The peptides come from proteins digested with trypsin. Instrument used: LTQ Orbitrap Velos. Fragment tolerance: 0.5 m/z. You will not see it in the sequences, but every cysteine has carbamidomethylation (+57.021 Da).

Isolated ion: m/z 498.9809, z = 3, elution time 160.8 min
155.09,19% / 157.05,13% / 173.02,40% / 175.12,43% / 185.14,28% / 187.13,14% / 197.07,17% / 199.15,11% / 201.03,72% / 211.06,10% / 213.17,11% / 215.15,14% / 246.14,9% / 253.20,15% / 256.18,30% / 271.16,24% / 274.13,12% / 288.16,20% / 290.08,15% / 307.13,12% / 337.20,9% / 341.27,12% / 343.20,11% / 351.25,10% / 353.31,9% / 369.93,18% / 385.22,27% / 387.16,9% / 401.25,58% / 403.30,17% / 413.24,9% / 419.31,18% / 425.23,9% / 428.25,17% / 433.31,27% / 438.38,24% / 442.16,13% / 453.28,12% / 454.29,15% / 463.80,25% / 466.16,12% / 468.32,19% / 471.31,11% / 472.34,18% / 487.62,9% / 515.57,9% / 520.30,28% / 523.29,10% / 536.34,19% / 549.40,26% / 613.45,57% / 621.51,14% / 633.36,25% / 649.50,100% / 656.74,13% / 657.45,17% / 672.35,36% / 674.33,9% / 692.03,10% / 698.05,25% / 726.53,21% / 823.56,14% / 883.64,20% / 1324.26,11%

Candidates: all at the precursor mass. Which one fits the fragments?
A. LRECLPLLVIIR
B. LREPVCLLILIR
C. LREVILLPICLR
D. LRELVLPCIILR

Choice A, LRECLPLLVIIR. Ion types: b and y; matched: 11 for A, 5 for B, 4 for C and 7 for D.

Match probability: 99%
Peak assignments:
201.03,y3(2+)
401.25,y3
613.45,y5
175.12,y1
672.35,b5
385.22,b6(2+)
726.53,y6
288.16,y2
253.20,b2-NH3
823.56,y7